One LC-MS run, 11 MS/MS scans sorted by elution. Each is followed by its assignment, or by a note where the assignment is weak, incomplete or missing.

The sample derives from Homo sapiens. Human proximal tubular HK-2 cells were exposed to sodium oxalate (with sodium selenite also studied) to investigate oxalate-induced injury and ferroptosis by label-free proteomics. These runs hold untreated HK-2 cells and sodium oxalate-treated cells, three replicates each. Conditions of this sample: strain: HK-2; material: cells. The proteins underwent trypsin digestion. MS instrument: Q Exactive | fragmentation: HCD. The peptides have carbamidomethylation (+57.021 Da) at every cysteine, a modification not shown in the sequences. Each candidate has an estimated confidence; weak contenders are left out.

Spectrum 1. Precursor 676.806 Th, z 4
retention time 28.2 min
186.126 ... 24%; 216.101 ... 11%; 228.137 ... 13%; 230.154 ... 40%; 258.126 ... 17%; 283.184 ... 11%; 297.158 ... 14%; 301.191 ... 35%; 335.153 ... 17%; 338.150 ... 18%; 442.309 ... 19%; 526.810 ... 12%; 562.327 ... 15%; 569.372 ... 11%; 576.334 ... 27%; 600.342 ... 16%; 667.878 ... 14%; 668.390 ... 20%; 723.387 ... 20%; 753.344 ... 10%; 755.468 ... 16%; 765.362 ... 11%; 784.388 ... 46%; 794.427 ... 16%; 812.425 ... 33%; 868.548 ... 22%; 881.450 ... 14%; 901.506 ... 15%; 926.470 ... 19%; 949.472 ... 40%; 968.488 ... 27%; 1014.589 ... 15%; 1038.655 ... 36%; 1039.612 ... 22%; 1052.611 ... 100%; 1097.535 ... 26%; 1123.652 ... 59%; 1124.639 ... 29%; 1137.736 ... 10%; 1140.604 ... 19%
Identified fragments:
b3: 216.101
y2: 335.153
y6: 753.344
y12^2: 765.362
y8: 949.472
Plausible peptides:
* ASGKPGECCDLYECKPVFGVDCR [60%]
* another sequence or form [40%]
Apparently also in the isolation window: TKAPDDLVAPVVK/2 at m/z 676.90, with b2 230.154, b3 301.191, y4 442.309, y10 1052.611, y11 1123.652

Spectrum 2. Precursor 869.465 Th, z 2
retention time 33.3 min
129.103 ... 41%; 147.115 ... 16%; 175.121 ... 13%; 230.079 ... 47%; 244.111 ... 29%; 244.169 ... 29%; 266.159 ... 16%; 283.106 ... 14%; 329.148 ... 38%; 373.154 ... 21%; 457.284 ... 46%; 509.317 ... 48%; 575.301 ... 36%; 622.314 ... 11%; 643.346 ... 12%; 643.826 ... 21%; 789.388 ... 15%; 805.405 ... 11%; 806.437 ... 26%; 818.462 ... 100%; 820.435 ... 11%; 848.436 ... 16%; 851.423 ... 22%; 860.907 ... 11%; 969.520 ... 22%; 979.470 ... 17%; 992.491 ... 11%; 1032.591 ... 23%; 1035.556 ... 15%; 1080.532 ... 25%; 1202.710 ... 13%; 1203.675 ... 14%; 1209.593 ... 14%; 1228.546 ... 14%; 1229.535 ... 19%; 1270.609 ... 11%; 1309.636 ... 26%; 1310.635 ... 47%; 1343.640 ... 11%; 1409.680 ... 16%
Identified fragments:
y1-18: 129.103
y1: 147.115
b2: 244.111
y2: 244.169
b3: 373.154
y4: 509.317
internal PPDHK: 575.301
y7: 818.462
y9: 1032.591
y11: 1202.710
Plausible peptides:
* GWEYGITIPPDHKPK [99%]
Cleavages seen: 8 of 14

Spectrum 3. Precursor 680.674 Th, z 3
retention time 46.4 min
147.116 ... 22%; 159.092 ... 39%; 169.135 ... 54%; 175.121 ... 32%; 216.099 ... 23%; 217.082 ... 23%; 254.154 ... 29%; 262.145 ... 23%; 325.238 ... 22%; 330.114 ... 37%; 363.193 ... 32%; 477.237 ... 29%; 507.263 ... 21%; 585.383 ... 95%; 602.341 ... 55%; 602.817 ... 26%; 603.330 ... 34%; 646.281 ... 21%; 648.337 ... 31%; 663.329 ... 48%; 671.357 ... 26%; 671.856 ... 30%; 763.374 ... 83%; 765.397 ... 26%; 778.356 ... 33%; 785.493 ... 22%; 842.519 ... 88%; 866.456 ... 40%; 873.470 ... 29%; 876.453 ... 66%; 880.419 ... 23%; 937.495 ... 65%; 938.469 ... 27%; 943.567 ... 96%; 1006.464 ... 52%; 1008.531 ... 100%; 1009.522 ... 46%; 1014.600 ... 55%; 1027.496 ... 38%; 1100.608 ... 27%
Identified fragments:
y1: 175.121
b2: 217.082
y9^2: 507.263
y6: 648.337
y7: 763.374
y8: 876.453
b8: 880.419
b9: 1027.496
Plausible peptides:
* DTQDHLAVFHLDSEASVR [90%]
Cleavages seen: 7 of 17
Apparently also in the isolation window: VGPVAATYPMLNK/2 at m/z 680.88, with y1 147.116, b3 254.154, y5 602.341, y7 866.456, y8 937.495, y9 1008.531

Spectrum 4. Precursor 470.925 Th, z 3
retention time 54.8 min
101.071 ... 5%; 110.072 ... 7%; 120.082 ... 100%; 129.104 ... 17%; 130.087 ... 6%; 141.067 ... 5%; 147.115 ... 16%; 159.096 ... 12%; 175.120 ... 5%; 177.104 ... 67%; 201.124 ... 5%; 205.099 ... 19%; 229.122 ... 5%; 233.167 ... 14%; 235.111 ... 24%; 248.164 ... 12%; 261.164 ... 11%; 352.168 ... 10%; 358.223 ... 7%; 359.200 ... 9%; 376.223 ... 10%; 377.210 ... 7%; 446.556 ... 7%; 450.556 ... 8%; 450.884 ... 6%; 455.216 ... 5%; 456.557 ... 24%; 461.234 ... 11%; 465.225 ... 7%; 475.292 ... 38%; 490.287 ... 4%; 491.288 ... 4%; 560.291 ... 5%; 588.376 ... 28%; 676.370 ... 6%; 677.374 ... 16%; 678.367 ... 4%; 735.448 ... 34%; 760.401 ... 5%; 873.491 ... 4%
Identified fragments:
Imm-Q: 101.071
Imm-H: 110.072
y1-18: 129.104
y1-17: 130.087
y1: 147.115
y5: 560.291
y7: 760.401
y8: 873.491
Plausible peptides:
* ADLTHLLSPQMGK [90%]
Cleavages seen: 4 of 12

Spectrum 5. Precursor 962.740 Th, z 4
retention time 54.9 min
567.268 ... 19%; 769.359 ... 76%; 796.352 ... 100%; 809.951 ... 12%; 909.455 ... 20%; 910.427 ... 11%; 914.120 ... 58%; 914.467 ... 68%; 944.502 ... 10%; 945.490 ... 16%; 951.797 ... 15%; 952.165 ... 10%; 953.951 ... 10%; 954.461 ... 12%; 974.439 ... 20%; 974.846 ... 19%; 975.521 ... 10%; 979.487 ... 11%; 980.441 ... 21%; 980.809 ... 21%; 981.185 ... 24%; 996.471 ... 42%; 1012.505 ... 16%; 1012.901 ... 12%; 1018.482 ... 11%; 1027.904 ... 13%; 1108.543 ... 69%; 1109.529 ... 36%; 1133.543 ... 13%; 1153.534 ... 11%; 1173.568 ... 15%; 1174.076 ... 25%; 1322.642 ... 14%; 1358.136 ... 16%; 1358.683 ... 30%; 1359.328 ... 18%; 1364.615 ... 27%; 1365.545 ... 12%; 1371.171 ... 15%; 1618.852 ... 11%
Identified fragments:
y9^2: 567.268
b7: 769.359
y6: 796.352
b9: 979.487
y8: 996.471
b10: 1108.543
y9: 1133.543
Plausible peptides:
* TSDRPPDPLEPPSLPAERPGPPTPAAAHSIPYNSCR [60%]
* another sequence or form [40%]

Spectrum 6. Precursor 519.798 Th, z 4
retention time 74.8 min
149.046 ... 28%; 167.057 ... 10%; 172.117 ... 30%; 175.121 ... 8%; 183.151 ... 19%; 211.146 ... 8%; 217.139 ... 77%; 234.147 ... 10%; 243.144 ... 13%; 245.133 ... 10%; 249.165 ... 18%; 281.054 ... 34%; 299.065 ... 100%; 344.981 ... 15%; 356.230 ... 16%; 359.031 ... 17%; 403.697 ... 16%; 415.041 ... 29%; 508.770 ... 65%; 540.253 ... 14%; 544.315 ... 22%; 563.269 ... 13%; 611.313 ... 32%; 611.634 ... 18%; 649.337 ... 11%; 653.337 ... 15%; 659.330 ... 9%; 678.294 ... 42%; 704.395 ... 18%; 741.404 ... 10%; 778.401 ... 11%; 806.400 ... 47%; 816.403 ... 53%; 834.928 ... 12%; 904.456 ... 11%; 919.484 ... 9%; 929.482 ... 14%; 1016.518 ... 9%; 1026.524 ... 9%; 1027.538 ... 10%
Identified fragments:
y2: 234.147
b2: 243.144
b3: 356.230
y6: 704.395
Plausible peptides:
* NKIPFKPDGVYIEEVLSK [60%]
* another sequence or form [40%]

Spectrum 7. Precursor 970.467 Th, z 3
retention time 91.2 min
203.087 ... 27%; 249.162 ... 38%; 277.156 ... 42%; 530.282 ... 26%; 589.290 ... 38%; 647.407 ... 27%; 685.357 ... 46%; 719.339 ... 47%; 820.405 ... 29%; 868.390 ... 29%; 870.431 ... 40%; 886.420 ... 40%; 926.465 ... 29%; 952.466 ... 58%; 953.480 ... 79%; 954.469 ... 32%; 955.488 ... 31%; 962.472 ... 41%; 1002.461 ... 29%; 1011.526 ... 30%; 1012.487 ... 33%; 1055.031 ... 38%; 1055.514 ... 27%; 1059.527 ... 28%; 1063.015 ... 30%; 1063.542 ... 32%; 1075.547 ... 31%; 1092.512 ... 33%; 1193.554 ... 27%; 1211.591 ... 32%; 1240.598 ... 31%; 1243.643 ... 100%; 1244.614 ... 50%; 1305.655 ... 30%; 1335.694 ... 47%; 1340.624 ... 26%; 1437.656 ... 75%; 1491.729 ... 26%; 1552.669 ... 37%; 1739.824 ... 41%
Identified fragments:
y5: 647.407
y15^2: 870.431
y17^2: 955.488
y18^2: 1012.487
y19^2: 1063.015
y22^2: 1211.591
y11: 1305.655
y13: 1491.729
y15: 1739.824
Plausible peptides:
* EDGEGPEATNAVTFDADDDSIIHLLHK [90%]
Cleavages seen: 8 of 26

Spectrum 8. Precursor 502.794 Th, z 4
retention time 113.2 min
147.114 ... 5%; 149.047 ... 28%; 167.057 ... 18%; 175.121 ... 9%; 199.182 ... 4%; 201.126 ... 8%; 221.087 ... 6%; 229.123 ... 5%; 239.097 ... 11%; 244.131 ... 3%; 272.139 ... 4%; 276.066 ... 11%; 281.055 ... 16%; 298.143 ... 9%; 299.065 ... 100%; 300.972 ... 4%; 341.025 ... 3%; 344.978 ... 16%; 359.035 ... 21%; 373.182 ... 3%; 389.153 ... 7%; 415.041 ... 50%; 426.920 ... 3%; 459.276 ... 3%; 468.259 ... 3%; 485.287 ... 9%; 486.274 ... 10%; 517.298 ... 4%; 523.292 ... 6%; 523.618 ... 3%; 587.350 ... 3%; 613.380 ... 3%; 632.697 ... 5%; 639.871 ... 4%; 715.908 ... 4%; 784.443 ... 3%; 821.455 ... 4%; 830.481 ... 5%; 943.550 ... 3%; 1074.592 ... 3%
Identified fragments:
y1: 147.114
a2: 201.126
y14^3: 523.292
y5: 587.350
y13^2: 715.908
y14^2: 784.443
b8: 821.455
y7: 830.481
y8: 943.550
y9: 1074.592
Plausible peptides:
* LDLVHTAALMLDKNNLVK [90%]
Cleavages seen: 8 of 17

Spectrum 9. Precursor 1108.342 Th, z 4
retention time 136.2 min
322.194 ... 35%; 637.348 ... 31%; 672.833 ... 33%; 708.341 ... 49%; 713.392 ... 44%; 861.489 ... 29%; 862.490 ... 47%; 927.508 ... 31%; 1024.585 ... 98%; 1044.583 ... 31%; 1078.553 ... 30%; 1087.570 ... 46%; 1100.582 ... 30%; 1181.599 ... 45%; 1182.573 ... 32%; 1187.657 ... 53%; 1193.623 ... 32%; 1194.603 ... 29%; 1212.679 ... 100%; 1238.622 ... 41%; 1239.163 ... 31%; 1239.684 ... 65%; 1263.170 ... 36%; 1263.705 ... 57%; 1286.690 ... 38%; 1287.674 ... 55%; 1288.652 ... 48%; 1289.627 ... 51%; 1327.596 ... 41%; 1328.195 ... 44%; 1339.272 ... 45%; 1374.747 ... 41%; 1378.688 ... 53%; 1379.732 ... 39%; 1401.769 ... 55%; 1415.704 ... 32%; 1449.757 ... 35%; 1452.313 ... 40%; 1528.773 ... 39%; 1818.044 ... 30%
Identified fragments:
b3: 322.194
b6: 637.348
b12^2: 672.833
b13^2: 708.341
y6: 713.392
y8: 927.508
y9: 1024.585
y10: 1187.657
y21^2: 1212.679
b22^2: 1238.622
y22^2: 1263.170
y11: 1286.690
b14: 1528.773
y16: 1818.044
Plausible peptides:
* LAHVSEPSTCVYALTFETPLVCHPHALLVYPTLPEALQR [90%]
Cleavages seen: 14 of 38

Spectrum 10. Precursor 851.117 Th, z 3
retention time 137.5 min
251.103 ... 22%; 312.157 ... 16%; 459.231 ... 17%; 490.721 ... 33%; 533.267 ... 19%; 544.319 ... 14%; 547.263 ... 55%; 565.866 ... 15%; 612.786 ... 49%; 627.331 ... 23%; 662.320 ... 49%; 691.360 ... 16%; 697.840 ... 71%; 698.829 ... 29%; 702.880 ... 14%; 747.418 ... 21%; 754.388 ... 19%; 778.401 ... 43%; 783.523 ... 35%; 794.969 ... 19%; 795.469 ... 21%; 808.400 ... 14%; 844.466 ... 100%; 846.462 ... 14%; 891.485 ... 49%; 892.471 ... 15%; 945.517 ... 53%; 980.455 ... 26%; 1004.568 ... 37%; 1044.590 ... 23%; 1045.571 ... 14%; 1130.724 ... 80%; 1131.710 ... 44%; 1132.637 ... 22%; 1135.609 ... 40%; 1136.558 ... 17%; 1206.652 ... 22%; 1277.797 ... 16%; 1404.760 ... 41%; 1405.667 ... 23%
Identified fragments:
b9^2: 490.721
b10^2: 547.263
b11^2: 612.786
b12^2: 662.320
b13^2: 697.840
y7: 747.418
b14^2: 754.388
y8: 844.466
y9: 945.517
y10: 1044.590
Plausible peptides:
* GDLSGHFEHLMVALVTPPAVFDAK [90%]
Cleavages seen: 9 of 23

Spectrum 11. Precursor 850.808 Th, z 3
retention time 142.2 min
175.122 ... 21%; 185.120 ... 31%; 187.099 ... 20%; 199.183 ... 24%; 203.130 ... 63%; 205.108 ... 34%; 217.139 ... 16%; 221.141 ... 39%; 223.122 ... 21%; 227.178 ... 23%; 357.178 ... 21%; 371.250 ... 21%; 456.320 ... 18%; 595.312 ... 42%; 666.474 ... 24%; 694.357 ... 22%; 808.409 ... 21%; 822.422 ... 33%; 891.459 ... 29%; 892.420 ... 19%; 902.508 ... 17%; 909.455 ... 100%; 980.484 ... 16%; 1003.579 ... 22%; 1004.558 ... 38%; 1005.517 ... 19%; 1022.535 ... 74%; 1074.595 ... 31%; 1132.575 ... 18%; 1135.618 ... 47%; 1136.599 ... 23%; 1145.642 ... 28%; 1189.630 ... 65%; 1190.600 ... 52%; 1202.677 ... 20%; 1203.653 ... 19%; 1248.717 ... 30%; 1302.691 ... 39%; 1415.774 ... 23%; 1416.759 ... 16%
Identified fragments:
y1: 175.122
internal NEL: 357.178
y5: 694.357
y6: 822.422
b8: 891.459
y7-17: 892.420
y7: 909.455
y8-17: 1005.517
y8: 1022.535
b10: 1132.575
y9: 1135.618
b11: 1189.630
y10: 1248.717
b12: 1302.691
b13: 1415.774
Plausible peptides:
* VPPQGPWELQGILLLSQNELYR [90%]
Cleavages seen: 10 of 21